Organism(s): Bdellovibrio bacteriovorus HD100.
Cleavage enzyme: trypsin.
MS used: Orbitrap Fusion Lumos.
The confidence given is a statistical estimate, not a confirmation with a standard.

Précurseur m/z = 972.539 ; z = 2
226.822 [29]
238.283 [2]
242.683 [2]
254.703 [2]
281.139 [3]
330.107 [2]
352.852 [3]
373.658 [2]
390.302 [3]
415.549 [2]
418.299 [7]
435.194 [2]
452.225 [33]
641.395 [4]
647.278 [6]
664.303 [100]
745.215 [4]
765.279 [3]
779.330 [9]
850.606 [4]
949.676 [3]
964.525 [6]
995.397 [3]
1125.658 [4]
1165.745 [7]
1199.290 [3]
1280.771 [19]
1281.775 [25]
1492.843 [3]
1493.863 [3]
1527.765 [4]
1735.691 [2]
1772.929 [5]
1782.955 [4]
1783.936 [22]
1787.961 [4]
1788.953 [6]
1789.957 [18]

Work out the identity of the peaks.
390.302 [a1] | 418.299 [b1] | 435.194 [y3-NH3] | 452.225 [y3] | 647.278 [y5-NH3] | 664.303 [y5] | 779.330 [y6] | 850.606 [b2] | 949.676 [b3] | 995.397 [y8] | 1165.745 [b5] | 1280.771 [b6] | 1281.775 [b6 isotope] | 1492.843 [b8]

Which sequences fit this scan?
(+304.21)-IK(+304.21)VTDDPDYNR
Match confidence: 99%

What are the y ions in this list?
y3, y5, y6 and y8.